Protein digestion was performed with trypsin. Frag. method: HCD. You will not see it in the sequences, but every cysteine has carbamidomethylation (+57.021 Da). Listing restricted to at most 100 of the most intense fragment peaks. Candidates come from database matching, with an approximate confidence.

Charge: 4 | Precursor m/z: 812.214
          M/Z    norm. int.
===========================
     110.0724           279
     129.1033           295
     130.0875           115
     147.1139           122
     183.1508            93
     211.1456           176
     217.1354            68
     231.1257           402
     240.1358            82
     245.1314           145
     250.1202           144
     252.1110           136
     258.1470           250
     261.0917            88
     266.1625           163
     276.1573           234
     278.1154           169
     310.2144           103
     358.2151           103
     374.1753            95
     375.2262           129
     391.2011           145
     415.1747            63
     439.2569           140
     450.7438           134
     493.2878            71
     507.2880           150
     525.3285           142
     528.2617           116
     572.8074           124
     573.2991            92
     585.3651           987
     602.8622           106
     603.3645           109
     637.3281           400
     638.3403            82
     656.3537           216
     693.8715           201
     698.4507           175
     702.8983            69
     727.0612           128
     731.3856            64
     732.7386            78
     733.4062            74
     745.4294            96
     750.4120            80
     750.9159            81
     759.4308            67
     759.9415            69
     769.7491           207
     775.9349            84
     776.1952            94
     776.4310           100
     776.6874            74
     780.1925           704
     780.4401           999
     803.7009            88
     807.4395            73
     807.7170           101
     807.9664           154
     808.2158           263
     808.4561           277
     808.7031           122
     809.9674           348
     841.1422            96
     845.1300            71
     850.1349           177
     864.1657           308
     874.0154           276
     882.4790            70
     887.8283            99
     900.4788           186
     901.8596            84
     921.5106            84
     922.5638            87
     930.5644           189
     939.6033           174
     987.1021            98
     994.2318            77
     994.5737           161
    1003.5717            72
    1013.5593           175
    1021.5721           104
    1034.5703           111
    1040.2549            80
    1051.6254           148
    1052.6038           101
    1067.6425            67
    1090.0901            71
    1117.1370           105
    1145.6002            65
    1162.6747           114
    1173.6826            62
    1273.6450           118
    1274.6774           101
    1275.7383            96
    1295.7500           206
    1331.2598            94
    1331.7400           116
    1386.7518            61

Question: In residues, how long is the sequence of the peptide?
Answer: Residues: 27.

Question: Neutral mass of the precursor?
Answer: 3244.827 Da, calculated as (m/z − 1.00728) × 4.

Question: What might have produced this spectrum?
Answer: KHNYLPFIMELLKTLAEHQQLIPLVEK (0.99)

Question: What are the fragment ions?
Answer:
110.07 → imm. H
129.10 → y1-H2O
130.09 → y1-NH3
147.11 → y1
183.15 → internal-LP-CO
211.15 → internal-LP
217.14 → internal-PF-CO
245.13 → internal-PF
250.12 → internal-NY-CO
252.11 → internal-HN
258.15 → y2-H2O
261.09 → internal-ME
266.16 → b2
276.16 → y2
278.12 → internal-NY
310.21 → internal-PLV
358.22 → internal-LPF
374.18 → internal-IME
375.23 → y3
391.20 → internal-NYL
415.17 → internal-HNY
439.26 → internal-PLVE
450.74 → b7(2+)
507.29 → b8(2+)
525.33 → y9-H2O(2+)
528.26 → internal-HNYL
572.81 → b9(2+)
585.37 → y5
602.86 → y10(2+)
603.36 → y10(2+)+i
637.33 → b10(2+)
638.34 → b5-H2O
656.35 → b5
693.87 → b11(2+)
698.45 → y6
702.90 → y12(2+)
727.06 → b18(3+)
731.39 → internal-PFIMEL
750.41 → b12(2+)
750.92 → b12(2+)+i
769.75 → b19(3+)
780.19 → y26(4+)
780.44 → y26(4+)+i
807.72 → precursor-H2O(4+)
807.97 → precursor-NH3(4+)
808.22 → precursor-NH3(4+)+i
809.97 → y14(2+)
850.13 → b21(3+)
864.17 → y22(3+)
874.02 → y15(2+)
882.48 → b7-H2O
887.83 → b22(3+)
900.48 → b7
901.86 → y23(3+)
922.56 → y8-NH3
930.56 → y16(2+)
939.60 → y8
987.10 → y17(2+)
994.23 → y25(3+)
994.57 → y25(3+)+i
1013.56 → b8
1021.57 → b17(2+)
1051.63 → y18(2+)
1067.64 → y9
1090.09 → b18(2+)
1117.14 → y19(2+)
1145.60 → b19-NH3(2+)
1173.68 → y20(2+)
1273.65 → b10
1295.75 → y22(2+)
1331.26 → b22(2+)
1386.75 → b11